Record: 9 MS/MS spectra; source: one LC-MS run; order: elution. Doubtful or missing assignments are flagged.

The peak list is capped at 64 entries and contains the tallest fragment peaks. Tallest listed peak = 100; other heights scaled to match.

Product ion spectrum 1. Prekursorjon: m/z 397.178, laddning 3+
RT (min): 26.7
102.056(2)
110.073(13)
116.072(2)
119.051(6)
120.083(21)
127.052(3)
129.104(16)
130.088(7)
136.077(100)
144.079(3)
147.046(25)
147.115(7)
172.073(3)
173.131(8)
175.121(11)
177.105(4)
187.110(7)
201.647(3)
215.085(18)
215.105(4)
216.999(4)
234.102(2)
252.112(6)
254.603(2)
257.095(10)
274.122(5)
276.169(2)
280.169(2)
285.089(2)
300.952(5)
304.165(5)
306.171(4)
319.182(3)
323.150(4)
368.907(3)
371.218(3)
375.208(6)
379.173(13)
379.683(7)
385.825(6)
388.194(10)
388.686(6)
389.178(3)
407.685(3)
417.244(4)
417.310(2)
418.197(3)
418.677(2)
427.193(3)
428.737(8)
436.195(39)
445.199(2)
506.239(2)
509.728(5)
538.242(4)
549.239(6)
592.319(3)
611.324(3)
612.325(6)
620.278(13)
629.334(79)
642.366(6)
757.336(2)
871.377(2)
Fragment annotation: 436.195 y9^2+; 120.083 F immonium; 129.104 y1-H2O; 620.278 y6; 379.173 y7^2+; 110.073 H immonium; 147.115 y1; 130.088 y1-NH3; 252.112 int. GGH; 549.239 y5; 509.728 y10^2+; 323.150 int. GGHA; 538.242 y11^2+; 407.685 y8^2+; 427.193 y9-H2O^2+; 172.073 b2; 418.197 y4; 144.079 a2; 871.377 y9; 757.336 y7
First choice: NGFGGHAMD[Dehydrated]SSK, 0.30; else NGFGGHAMDS[Dehydrated]SK, 0.30; else NGFGGHAMDSS[Dehydrated]K, 0.30
Protein: Decarboxylating 6-phosphogluconate dehydrogenase (gnd, A0AB35G114); Residues: 291-302

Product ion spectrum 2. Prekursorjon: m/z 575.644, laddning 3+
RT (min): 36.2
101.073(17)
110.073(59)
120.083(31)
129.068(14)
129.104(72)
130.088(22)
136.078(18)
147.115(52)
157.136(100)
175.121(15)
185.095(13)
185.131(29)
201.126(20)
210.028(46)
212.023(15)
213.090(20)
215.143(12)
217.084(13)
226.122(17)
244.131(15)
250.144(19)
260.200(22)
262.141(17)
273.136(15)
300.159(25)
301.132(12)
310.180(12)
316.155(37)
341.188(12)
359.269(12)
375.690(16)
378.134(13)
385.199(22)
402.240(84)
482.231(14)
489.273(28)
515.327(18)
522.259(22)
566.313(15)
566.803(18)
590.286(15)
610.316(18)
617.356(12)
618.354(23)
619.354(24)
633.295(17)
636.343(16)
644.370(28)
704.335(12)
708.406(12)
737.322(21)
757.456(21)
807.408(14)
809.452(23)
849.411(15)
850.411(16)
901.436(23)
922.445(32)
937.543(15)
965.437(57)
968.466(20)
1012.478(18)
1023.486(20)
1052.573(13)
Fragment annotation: 402.240 y4; 129.104 y1-H2O; 147.115 y1; 644.370 y6; 130.088 y1-NH3; 385.199 b3; 757.456 y7; 968.466 b9; 515.327 y5; 610.316 b5; 101.073 Q immonium; 375.690 b7-H2O^2+
First choice: [Carbamidomethyl]-GRNPQTGAEIEIPASK, 0.55

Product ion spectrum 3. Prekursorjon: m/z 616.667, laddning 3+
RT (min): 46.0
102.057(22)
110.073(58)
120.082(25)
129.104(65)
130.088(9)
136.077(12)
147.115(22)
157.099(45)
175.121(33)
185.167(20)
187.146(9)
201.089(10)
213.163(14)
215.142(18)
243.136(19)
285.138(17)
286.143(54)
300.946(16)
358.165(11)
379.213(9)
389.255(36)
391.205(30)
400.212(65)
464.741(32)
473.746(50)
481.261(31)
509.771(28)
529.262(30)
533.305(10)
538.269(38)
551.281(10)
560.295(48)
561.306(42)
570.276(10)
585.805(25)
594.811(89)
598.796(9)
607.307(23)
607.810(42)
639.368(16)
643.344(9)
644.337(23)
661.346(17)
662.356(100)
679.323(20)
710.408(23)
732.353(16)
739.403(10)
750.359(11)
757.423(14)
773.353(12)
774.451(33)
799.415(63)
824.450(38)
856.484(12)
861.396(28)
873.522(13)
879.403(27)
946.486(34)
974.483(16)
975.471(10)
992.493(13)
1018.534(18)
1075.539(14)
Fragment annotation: no assignments
First choice: not identified

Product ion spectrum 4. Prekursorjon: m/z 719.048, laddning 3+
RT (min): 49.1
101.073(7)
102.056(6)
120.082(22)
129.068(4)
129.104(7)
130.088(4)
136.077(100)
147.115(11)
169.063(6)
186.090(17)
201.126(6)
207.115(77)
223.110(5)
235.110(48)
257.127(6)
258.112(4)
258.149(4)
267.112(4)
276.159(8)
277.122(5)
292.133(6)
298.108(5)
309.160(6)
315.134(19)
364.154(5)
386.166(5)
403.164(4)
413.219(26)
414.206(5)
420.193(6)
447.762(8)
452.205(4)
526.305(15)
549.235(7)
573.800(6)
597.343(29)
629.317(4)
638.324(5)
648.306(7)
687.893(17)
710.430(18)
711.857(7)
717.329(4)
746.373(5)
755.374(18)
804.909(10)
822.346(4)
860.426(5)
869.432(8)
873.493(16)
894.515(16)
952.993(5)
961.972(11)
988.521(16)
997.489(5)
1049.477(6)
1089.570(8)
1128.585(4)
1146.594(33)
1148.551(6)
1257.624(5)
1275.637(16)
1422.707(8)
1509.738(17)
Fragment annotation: 136.077 Y immonium; 894.515 y8; 147.115 y1; 447.762 y8^2+; 101.073 Q immonium; 129.104 y1-H2O; 1049.477 b10; 1148.551 b11; 258.149 int. GTV; 130.088 y1-NH3; 452.205 b9-H2O^2+; 822.346 b8; 403.164 b8-NH3^2+
First choice: RGDYN[Deamidated]GGTVQVIPHITDAIK, 0.65

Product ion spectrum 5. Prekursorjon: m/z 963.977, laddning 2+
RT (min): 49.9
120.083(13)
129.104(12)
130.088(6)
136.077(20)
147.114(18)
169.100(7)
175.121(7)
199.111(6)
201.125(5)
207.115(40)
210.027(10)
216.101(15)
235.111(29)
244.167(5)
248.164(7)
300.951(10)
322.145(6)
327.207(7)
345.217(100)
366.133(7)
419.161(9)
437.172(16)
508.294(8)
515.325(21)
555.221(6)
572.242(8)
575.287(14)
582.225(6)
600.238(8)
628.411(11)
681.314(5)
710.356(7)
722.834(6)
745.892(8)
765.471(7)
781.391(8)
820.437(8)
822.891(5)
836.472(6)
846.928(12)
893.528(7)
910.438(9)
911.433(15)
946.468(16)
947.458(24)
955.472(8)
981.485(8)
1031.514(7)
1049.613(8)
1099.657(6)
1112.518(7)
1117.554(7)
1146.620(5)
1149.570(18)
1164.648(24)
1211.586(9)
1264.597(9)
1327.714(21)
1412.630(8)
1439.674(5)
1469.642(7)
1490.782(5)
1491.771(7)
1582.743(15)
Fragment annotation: 345.217 y3; 207.115 a2; 235.111 b2; 1164.648 y11; 515.325 y5; 1327.714 y12; 136.077 Y immonium; 147.114 y1; 437.172 b4; 1582.743 b14; 120.083 F immonium; 846.928 y15^2+; 129.104 y1-H2O; 628.411 y6; 419.161 b4-H2O; 600.238 b5; 572.242 a5; 1412.630 b12; 955.472 prec-NH3^2+; 745.892 y13^2+; 248.164 y2; 1469.642 b13; 893.528 y8; 327.207 y3-H2O; 366.133 int. SDY; 765.471 y7; 582.225 b5-H2O; 322.145 b3; 199.111 int. PT; 130.088 y1-NH3; 1490.782 y13
First choice: SFSDYYS[Formyl]GVQHIGIPTK, 0.90
Bond coverage: 13 of 16

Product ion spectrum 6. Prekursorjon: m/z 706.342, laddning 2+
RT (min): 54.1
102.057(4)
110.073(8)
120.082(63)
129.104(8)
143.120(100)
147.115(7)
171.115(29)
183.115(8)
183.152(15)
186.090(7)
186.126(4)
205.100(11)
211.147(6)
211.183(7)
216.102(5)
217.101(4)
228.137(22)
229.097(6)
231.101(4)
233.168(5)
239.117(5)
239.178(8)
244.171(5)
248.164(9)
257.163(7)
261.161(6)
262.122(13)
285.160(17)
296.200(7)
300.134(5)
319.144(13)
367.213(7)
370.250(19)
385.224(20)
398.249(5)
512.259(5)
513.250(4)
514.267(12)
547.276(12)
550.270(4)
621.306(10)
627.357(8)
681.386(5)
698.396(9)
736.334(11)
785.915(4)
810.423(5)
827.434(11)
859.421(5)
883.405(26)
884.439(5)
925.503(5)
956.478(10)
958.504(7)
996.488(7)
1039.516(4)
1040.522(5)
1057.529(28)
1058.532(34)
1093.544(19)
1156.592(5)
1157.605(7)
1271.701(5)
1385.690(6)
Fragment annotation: 120.082 F immonium; 883.405 y7; 1093.544 y9; 319.144 b3; 547.276 y9^2+; 205.100 b2; 736.334 y6; 621.306 y5; 129.104 y1-H2O; 996.488 y8; 147.115 y1; 261.161 y2; 512.259 b5-NH3; 550.270 y4
First choice: FGNPIFDAAW[Dioxidation]NK, 0.85
Bond coverage: 9 of 11

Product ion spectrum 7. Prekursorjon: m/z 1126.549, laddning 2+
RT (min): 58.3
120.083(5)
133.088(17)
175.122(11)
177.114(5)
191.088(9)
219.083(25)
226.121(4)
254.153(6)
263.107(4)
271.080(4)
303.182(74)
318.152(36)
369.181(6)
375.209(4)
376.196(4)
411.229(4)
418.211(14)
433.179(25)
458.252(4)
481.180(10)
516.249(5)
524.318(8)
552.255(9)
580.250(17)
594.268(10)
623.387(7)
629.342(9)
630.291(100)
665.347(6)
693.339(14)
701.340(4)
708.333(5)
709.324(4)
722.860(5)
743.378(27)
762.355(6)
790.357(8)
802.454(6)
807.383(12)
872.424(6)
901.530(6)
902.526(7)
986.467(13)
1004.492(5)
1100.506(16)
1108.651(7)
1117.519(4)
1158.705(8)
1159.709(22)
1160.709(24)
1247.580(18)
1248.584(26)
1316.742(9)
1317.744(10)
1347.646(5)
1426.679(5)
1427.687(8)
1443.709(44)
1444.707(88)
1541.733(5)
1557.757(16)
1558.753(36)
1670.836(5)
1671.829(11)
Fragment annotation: 630.291 y5; 1444.707 y12 isotope; 303.182 y2; 1443.709 y12; 318.152 b3; 1558.753 y13 isotope; 743.378 y6; 1248.584 y10 isotope; 219.083 b2; 433.179 b4; 1247.580 y10; 580.250 b5; 1557.757 y13; 1100.506 y9; 418.211 y3; 693.339 b6; 986.467 y8; 807.383 b7; 1671.829 y14 isotope; 175.122 y1; 552.255 a5; 191.088 a2; 629.342 b6-CH4SO; 790.357 b7-NH3; 1427.687 y12-NH3 isotope; 872.424 y7; 369.181 b4-CH4SO; 254.153 b3-CH4SO; 516.249 b5-CH4SO; 120.083 F immonium; 1670.836 y14; 1426.679 y12-NH3; 375.209 int. FLN; 263.107 int. DF
First choice: M[Oxidation]AVDFLNPVFNNELPDDQR isolated at M+2, 0.99
Bond coverage: 15 of 18; Protein: Glucose-6-phosphate isomerase (pgi, A0AB35FY63); Residues: 90-108

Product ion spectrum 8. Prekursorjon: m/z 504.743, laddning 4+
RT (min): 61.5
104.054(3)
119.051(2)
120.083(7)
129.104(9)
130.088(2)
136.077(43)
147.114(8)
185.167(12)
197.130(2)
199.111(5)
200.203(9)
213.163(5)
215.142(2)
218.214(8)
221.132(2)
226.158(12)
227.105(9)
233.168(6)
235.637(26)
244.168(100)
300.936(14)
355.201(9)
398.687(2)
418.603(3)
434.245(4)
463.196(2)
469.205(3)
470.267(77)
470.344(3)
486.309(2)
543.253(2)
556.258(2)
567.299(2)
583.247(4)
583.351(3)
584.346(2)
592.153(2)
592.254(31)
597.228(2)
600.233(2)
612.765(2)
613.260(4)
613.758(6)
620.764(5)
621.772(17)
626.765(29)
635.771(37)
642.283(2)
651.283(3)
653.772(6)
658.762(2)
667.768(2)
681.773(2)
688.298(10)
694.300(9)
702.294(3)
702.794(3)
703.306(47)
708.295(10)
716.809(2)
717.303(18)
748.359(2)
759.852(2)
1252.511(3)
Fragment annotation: 244.168 y2; 470.267 y4; 136.077 Y immonium; 235.637 y4^2+; 185.167 a2; 226.158 y2-H2O; 708.295 y12-NH3^2+; 355.201 y3-H2O; 129.104 y1-H2O; 227.105 int. PE; 147.114 y1; 213.163 b2; 199.111 int. PE-CO; 583.351 y5; 651.283 y11^2+; 104.054 M immonium; 1252.511 b11-H2O; 716.809 y12^2+; 130.088 y1-NH3; 543.253 y9^2+; 642.283 y11-H2O^2+
First choice: VIEELMDTVDSYIPEPK, carrying a calcium ion in place of two protons (+37.947 Da) at an undetermined site, 0.90

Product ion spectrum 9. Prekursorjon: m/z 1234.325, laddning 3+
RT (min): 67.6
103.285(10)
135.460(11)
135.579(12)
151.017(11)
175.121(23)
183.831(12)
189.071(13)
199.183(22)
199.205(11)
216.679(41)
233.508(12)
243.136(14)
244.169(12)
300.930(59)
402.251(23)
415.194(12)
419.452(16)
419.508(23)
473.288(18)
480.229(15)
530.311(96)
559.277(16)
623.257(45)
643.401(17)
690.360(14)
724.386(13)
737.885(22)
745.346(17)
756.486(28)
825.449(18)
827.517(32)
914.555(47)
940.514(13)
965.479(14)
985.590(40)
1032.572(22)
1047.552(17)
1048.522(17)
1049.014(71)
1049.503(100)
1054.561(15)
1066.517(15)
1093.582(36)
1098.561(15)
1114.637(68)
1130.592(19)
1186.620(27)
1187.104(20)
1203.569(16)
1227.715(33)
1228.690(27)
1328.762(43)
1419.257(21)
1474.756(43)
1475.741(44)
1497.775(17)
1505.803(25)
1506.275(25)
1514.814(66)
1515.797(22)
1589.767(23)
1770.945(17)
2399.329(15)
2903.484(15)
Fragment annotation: 530.311 y5; 1114.637 y11; 1514.814 b13; 914.555 y9; 1328.762 y13; 985.590 y10; 1093.582 y21^2+; 1227.715 y12; 827.517 y8; 756.486 y7; 1186.620 b21^2+; 1505.803 y28^2+; 402.251 y3; 175.121 y1; 199.183 a2; 473.288 y4; 1497.775 b13-NH3; 643.401 y6; 690.360 b6
First choice: LLEGNYPETDRLIPTESTTQLTIEASALLGAINR isolated at M+1, 0.60; else LLEGN[Deamidated]YPETDRLIPTESTTQLTIEASALLGAINR, 0.20

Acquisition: Recorded for this sample: material: bacterial cells; medium: meat simulation medium; time: exponential growth phase. Proteins were digested with trypsin. Fragmentation by HCD; spectra measured on Q Exactive HF-X.